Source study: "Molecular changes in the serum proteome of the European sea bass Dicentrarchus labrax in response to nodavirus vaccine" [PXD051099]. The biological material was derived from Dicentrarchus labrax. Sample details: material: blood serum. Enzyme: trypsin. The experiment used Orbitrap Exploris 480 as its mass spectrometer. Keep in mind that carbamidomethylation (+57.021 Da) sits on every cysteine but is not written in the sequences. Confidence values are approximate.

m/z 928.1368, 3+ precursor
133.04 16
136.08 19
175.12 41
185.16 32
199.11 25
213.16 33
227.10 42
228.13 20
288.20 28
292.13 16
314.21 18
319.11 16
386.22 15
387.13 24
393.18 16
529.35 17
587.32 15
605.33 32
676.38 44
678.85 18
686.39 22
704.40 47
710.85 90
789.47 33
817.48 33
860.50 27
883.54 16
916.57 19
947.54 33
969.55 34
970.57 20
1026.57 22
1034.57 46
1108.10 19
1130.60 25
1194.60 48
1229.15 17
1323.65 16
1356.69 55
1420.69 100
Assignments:
175.12 → y1+
288.20 → y2+
529.35 → y4+
676.38 → y5+
789.47 → y6+
860.50 → y7+
947.54 → y8+
1034.57 → y9+
1194.60 → y10+
1323.65 → y11+
1420.69 → y12+
710.85 → y12++
213.16 → b2+
314.21 → b3+
605.33 → b5+
704.40 → b6+
817.48 → b7+
883.54 → y8-CH4SO+
970.57 → y9-CH4SO+
1130.60 → y10-CH4SO+
1356.69 → y12-CH4SO+
678.85 → y12-CH4SO++
587.32 → b5-H2O+
686.39 → b6-H2O+
185.16 → a2+
199.11 → internal TP
227.10 → internal PE
228.13 → internal QV
292.13 → internal YQ
319.11 → internal CGT
387.13 → internal PEC
393.18 → internal TYQ
133.04 → C(cam) immonium
136.08 → Y immonium
First choice: VLTYQVLVQCGTPECSSAIM[Oxidation]QILR
Confidence: very high, 99%
Other contenders: nothing close
Modifications: oxidation on M20
Share of listed intensity explained: 90%
Species: Dicentrarchus labrax
Order not shown by the fragments: V1-L2, Y4-Q5, V8-T12, Q21-I22